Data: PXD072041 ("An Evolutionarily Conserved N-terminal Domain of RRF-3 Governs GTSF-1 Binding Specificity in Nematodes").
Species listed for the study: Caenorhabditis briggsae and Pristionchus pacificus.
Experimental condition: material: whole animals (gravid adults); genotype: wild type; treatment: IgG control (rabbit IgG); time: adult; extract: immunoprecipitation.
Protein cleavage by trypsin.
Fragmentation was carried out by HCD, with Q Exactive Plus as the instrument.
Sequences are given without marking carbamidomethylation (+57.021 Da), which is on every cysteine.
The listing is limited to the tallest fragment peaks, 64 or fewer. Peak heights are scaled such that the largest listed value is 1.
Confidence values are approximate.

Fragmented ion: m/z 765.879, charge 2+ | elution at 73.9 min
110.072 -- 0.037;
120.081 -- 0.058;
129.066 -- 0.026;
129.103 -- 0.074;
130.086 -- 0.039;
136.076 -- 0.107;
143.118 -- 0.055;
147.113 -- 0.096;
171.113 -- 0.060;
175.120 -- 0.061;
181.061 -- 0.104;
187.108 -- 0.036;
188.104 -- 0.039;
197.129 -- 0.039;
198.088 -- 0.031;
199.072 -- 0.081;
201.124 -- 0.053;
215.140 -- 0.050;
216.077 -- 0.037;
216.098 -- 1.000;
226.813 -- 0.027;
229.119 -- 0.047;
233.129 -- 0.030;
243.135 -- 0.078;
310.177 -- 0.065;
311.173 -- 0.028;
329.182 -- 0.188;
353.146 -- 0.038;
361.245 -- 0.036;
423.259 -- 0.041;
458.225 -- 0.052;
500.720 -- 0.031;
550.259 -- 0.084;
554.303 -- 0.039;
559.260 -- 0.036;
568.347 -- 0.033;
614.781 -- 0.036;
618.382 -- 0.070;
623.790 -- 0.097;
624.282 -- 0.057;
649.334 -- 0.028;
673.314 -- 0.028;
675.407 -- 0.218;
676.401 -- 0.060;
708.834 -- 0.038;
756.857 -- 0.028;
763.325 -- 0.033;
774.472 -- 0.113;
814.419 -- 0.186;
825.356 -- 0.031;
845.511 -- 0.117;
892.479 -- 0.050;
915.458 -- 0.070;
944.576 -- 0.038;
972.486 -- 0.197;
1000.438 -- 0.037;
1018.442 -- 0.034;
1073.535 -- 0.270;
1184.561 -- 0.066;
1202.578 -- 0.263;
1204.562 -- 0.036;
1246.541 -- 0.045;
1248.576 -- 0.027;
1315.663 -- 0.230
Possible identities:
1. SQIETGTPYMLYK (prob. 0.99)
Formula: C69H107N15O22S; Calculated mass: 1529.7436 Da; Share of listed intensity explained: 62%; Bonds covered: 10 of 12; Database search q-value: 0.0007; Species: Pristionchus pacificus
Fragment assignments:
110.072 -- 0.037 <?>;
120.081 -- 0.058 <?>;
129.066 -- 0.026 <?>;
129.103 -- 0.074 <y1-H2O>;
130.086 -- 0.039 <y1-NH3>;
136.076 -- 0.107 <imm Y>;
143.118 -- 0.055 <?>;
147.113 -- 0.096 <y1>;
171.113 -- 0.060 <?>;
175.120 -- 0.061 <?>;
181.061 -- 0.104 <?>;
187.108 -- 0.036 <?>;
188.104 -- 0.039 <a2>;
197.129 -- 0.039 <?>;
198.088 -- 0.031 <b2-H2O>;
199.072 -- 0.081 <b2-NH3>;
201.124 -- 0.053 <?>;
215.140 -- 0.050 <int. IE-CO>;
216.077 -- 0.037 <?>;
216.098 -- 1.000 <b2>;
226.813 -- 0.027 <?>;
229.119 -- 0.047 <?>;
233.129 -- 0.030 <?>;
243.135 -- 0.078 <int. IE>;
310.177 -- 0.065 <y2>;
311.173 -- 0.028 <b3-H2O>;
329.182 -- 0.188 <b3>;
353.146 -- 0.038 <?>;
361.245 -- 0.036 <?>;
423.259 -- 0.041 <y3>;
458.225 -- 0.052 <b4>;
500.720 -- 0.031 <?>;
550.259 -- 0.084 <?>;
554.303 -- 0.039 <y4>;
559.260 -- 0.036 <?>;
568.347 -- 0.033 <?>;
614.781 -- 0.036 <?>;
618.382 -- 0.070 <?>;
623.790 -- 0.097 <?>;
624.282 -- 0.057 <?>;
649.334 -- 0.028 <y11-H2O++>;
673.314 -- 0.028 <?>;
675.407 -- 0.218 <?>;
676.401 -- 0.060 <?>;
708.834 -- 0.038 <?>;
756.857 -- 0.028 <?>;
763.325 -- 0.033 <?>;
774.472 -- 0.113 <?>;
814.419 -- 0.186 <y6>;
825.356 -- 0.031 <?>;
845.511 -- 0.117 <?>;
892.479 -- 0.050 <?>;
915.458 -- 0.070 <y7>;
944.576 -- 0.038 <?>;
972.486 -- 0.197 <y8>;
1000.438 -- 0.037 <?>;
1018.442 -- 0.034 <?>;
1073.535 -- 0.270 <y9>;
1184.561 -- 0.066 <y10-H2O>;
1202.578 -- 0.263 <y10>;
1204.562 -- 0.036 <b11-NH3>;
1246.541 -- 0.045 <?>;
1248.576 -- 0.027 <?>;
1315.663 -- 0.230 <y11>